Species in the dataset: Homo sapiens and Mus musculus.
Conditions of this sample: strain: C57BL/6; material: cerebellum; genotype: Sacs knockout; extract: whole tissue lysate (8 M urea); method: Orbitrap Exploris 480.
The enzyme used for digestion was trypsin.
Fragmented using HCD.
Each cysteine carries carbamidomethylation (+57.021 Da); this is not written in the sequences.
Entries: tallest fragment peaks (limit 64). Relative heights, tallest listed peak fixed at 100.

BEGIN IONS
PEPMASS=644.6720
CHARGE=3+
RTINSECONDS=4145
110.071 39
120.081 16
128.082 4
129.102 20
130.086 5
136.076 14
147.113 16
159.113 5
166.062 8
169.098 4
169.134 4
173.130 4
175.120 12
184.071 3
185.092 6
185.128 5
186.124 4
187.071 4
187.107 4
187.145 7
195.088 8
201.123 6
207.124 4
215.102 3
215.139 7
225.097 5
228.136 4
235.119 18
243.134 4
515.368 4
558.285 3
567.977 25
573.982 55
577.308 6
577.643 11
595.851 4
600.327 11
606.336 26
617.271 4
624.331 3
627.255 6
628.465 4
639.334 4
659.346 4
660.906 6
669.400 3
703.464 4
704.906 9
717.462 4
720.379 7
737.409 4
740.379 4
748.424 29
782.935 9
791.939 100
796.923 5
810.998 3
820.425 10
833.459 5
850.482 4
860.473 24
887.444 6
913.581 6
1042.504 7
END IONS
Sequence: DPHSSAFLNLIGYVSRR, confident, 99%
Mods: none; Theoretical neutral mass: 1931.0013 Da; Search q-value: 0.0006; From protein: Biliverdin reductase A (Blvra, Q9CY64); Order taken from the database: L8-L10, G12-R16
Peak identities: 175.120: y1, 737.409: y6, 850.482: y7, 595.851: y10^2, 669.400: y11^2, 704.906: y12^2, 748.424: y13^2, 791.939: y14^2, 860.473: y15^2, 573.982: y15^3, 606.336: y16^3, 720.379: y6-NH3, 833.459: y7-NH3, 782.935: y14-H2O^2, 185.092: a2, 159.113: internal VS-CO, 169.098: internal VS-H2O, 187.107: internal VS, 207.124: internal PH-CO, 225.097: internal HS, 228.136: internal LN, 235.119: internal PH, 110.071: imm(H), 120.081: imm(F), 136.076: imm(Y)